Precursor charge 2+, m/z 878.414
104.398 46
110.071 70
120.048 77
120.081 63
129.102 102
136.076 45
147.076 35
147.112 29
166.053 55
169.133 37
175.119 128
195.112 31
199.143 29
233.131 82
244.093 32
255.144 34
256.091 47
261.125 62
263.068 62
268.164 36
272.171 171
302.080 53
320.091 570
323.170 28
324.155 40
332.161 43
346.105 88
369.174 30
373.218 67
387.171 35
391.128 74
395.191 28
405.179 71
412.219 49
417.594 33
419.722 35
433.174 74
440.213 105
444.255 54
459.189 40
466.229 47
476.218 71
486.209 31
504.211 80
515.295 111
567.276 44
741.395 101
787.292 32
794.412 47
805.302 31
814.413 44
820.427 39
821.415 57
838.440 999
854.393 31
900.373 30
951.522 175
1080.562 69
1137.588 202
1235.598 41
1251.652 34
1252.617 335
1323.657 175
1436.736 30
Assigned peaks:
m/z 175.119: y1 +R
m/z 272.171: y2 +P
m/z 373.218: y3 +T
m/z 444.255: y4 +A
m/z 515.295: y5 +A
m/z 741.395: y7 +PE
m/z 838.440: y8 +P
m/z 419.722: y8²⁺
m/z 951.522: y9 +L
m/z 1080.562: y10 +E
m/z 1137.588: y11 +G
m/z 1252.617: y12 +N[Deamidated]
m/z 1323.657: y13 +A
m/z 1436.736: y14 +L
m/z 320.091: b3 +GDM[Oxidation]
m/z 433.174: b4 +L
m/z 504.211: b5 +A
m/z 805.302: b8 +N[Deamidated]GE
m/z 255.144: y2-NH3
m/z 820.427: y8-H2O
m/z 821.415: y8-NH3
m/z 1235.598: y12-NH3
m/z 256.091: b3-CH4SO
m/z 302.080: b3-H2O
m/z 369.174: b4-CH4SO
m/z 440.213: b5-CH4SO
m/z 787.292: b8-H2O
m/z 854.393: b9-CH4SO
m/z 900.373: b9-H2O
m/z 405.179: a4
m/z 476.218: a5
m/z 195.112: internal PP
m/z 233.131: internal M[Oxidation]L-CO
m/z 244.093: internal AN[Deamidated]G
m/z 261.125: internal M[Oxidation]L
m/z 263.068: internal DM[Oxidation]
m/z 324.155: internal PPE
m/z 332.161: internal M[Oxidation]LA
m/z 395.191: internal PPEA
m/z 466.229: internal PPEAA
m/z 567.276: internal PPEAAT
First choice: GDM[Oxidation]LAN[Deamidated]GELPPEAATPR
Reliability: 0.99
Mods: oxidation on M3 and deamidation on N6 | Explained intensity: 80% | Observed mass: 1754.813 Da

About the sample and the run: The analysed material came from Bordetella bronchiseptica. Experimental condition: material: cells; medium: Stainer-Scholte medium. Enzyme: trypsin. The instrument in this experiment was Q Exactive.